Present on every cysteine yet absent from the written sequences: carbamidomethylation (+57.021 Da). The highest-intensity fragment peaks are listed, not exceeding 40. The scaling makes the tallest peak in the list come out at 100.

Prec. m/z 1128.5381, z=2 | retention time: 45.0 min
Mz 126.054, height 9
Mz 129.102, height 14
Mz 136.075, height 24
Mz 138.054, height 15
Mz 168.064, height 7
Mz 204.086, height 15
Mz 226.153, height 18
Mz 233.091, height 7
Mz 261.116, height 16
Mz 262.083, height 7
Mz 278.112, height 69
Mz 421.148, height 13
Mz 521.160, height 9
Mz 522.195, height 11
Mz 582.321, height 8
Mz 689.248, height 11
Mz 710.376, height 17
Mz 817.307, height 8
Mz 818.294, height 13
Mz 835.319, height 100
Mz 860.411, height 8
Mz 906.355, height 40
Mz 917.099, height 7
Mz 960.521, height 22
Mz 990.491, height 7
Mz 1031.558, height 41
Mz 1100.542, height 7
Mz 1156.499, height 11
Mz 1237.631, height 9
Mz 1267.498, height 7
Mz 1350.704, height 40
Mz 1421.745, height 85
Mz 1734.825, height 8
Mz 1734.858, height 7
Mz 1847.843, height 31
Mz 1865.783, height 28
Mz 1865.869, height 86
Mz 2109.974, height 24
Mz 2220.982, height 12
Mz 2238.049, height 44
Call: YNIPKENIQHLAPTDTCNQ
Confidence: almost certain, 99%
Formula: C96H150N28O33S | Order not shown by the fragments: Y1-N2, P4-Q9, P13-D15
Assigned peaks:
y7+	835.319
y16+	1865.869
b12+	1421.745
b2+	278.112
y8+	906.355
b11+	1350.704
y16-H2O+	1847.843
b18+	2109.974
immonium Y	136.075
int PK	226.153
int PKENIQ	710.376
y2+	261.116
y7-NH3+	818.294
y3+	421.148
y10+	1156.499
y4+	522.195
int PTDTCN	689.248
b10+	1237.631
y7-H2O+	817.307
int PKENI	582.321
int TC	262.083
b15+	1734.858

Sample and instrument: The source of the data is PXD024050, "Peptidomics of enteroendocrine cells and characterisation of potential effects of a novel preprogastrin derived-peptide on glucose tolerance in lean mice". The sample derives from Mus musculus. FACS-sorted cells or tissue homogenised in 6 M guanidine HCl, 80% acetonitrile precipitation, HLB µElution SPE, reduction and alkylation; nano-flow LC-MS/MS on Q Exactive Plus, data-dependent acquisition, PEAKS identification. The peptides were analyzed without enzymatic digestion.